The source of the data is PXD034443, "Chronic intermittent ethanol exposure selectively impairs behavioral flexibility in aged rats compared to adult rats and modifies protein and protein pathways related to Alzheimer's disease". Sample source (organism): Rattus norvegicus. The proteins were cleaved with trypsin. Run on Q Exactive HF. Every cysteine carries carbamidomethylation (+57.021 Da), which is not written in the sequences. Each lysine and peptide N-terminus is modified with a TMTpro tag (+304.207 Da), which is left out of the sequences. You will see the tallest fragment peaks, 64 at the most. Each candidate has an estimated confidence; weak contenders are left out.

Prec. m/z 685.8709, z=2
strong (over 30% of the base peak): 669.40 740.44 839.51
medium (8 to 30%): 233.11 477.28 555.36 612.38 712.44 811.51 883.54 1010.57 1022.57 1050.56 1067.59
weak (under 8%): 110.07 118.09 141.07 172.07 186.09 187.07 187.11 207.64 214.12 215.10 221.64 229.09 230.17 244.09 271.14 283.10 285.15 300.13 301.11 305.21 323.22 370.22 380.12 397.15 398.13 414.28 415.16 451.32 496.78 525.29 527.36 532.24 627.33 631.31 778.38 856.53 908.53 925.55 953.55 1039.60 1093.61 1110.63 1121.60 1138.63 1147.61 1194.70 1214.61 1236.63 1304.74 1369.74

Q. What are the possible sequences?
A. HLGGAVNGGADV
Chance of being right: 0.99

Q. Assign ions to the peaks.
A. y1 118.09, y2 233.11, y6 532.24, b2 555.36, b3 612.38, b4 669.40, b5 740.44, b6 839.51, b7 953.55, b7++ 477.28, b8 1010.57, b9 1067.59, b10 1138.63, b11++ 627.33, y2-H2O 215.10, b8-H2O++ 496.78, b9-NH3 1050.56, b9-H2O++ 525.29, b10-NH3 1121.60, b11-NH3 1236.63, a1 414.28, a2 527.36, a5 712.44, a6 811.51, a7 925.55, a9 1039.60, a10 1110.63, internal NG 172.07, internal GGA 186.09, internal AD 187.07, internal VN 214.12, internal NGG 229.09, internal GAD 244.09, internal VNG 271.14, internal AVN 285.15, internal NGGA 300.13, internal GGAD 301.11, H immonium 110.07, whole tag 305.21

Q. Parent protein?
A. Receptor-type tyrosine-protein phosphatase-like N (Ptprn, Q63259), residues 377 to 388.

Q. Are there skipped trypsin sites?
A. Count: 0.

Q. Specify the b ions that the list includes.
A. b2, b3, b4, b5, b6, b7, b8, b9, b10 and b11.

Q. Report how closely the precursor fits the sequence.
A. theoretical_mz=685.8710; error=-0.2 ppm.